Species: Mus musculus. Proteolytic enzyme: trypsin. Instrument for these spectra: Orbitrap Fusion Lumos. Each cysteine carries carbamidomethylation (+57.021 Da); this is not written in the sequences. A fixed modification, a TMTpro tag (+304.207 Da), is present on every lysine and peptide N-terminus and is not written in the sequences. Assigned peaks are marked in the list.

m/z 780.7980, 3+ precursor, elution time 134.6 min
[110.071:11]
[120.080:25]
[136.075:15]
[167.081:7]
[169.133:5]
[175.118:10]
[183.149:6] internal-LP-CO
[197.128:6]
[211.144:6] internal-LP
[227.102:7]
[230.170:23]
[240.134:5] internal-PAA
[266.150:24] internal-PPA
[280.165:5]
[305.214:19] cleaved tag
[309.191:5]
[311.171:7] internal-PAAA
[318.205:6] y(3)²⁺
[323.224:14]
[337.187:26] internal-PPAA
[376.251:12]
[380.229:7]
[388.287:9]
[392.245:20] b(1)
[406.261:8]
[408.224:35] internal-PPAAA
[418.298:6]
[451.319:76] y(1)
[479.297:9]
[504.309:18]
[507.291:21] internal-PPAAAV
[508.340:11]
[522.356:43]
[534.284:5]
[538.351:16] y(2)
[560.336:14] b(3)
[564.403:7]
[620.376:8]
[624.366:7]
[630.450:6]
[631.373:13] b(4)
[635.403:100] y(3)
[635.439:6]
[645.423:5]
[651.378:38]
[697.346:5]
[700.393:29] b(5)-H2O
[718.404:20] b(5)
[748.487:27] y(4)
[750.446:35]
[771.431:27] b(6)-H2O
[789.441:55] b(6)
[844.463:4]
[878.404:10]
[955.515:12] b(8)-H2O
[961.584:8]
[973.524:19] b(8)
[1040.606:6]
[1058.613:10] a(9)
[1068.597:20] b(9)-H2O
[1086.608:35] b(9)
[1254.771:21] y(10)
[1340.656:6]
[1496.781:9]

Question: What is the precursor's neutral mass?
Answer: Evaluating 3 × (m/z − 1.00728) gives 2339.372 Da.

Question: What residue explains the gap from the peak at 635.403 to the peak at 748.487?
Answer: Peak-to-peak difference 113.084; matches leucine or isoleucine (L/I), residue mass 113.084.

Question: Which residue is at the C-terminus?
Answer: Lysine [K].

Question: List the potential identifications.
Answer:
1) SPAASAPSLPPAAAVLPSK (secure, 99%)

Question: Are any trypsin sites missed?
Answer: Missed cleavages: none.

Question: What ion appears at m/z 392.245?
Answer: The identity of the m/z 392.245 peak is b(1): the first residue (S), charge 1+.

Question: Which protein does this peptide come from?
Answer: Reticulon-4 (Rtn4, Q99P72), residues 109 to 127.